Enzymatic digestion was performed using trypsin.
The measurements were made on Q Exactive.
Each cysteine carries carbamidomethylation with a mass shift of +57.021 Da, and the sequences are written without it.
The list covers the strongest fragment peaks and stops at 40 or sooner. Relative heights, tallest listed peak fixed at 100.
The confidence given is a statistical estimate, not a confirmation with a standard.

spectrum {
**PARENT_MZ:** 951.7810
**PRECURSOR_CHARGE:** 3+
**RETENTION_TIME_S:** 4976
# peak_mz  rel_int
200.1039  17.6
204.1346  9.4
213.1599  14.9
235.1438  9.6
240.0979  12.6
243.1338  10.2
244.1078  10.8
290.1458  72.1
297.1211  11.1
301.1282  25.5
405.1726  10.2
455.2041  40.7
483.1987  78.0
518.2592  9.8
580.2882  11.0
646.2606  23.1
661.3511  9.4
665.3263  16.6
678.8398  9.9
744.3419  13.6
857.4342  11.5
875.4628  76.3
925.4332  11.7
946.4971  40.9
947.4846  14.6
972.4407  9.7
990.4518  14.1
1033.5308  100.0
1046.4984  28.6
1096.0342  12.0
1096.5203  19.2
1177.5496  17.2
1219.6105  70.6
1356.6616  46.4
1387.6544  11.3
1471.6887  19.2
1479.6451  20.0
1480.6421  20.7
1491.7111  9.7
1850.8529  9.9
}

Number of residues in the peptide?
It contains 24 residues.

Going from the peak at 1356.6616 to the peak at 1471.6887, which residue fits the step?
The gap equals 115.0271 and corresponds to aspartate (D), which has a residue mass of 115.0269.

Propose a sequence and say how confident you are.
1) QAGGWYVLETNYDHWSAPLFLDDR [very strong, 99%]

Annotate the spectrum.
[(290.1458, "y2+"), (405.1726, "y3+"), (518.2592, "y4+"), (665.3263, "y5+"), (875.4628, "y7+"), (946.4971, "y8+"), (1033.5308, "y9+"), (1219.6105, "y10+"), (1356.6616, "y11+"), (678.8398, "y11++"), (1471.6887, "y12+"), (925.4332, "y15++"), (1046.4984, "y17++"), (1096.0342, "y18++"), (1177.5496, "y19++"), (200.1039, "b2+"), (240.0979, "b3-NH3+"), (297.1211, "b4-NH3+"), (483.1987, "b5-NH3+"), (646.2606, "b6-NH3+"), (744.3419, "b7-H2O+"), (857.4342, "b8-H2O+"), (1479.6451, "b13-H2O+"), (1480.6421, "b13-NH3+"), (213.1599, "internal VL"), (243.1338, "internal LE"), (244.1078, "internal GW"), (301.1282, "internal GGW")]

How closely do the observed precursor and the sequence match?
+0.6 ppm, based on a calculated m/z of 951.7804.

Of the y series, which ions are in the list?
y2, y3, y4, y5, y7, y8, y9, y10, y11, y12, y15, y17, y18 and y19.

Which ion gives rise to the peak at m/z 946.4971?
The peak at m/z 946.4971 is y8+: the last 8 residues (APLFLDDR), charge 1+.